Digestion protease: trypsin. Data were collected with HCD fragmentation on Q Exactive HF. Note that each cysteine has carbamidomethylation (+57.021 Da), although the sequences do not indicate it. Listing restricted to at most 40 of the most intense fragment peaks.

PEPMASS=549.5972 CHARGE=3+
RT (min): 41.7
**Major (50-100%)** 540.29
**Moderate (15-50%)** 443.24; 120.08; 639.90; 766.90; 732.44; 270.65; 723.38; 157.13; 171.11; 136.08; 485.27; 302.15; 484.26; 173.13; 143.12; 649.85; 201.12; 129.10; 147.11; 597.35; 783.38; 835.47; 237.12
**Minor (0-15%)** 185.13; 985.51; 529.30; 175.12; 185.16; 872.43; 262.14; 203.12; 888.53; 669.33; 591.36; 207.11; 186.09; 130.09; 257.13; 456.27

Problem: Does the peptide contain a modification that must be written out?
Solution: No.

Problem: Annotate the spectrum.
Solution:
120.08,immonium F
143.12,a2
171.11,b2
175.12,y1
270.65,y5^2
302.15,b3
443.24,y4
540.29,y5
669.33,y6
783.38,y7

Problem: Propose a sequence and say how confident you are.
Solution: VAMVFGQMNEPPGNR
How sure: confident
Runners-up: none close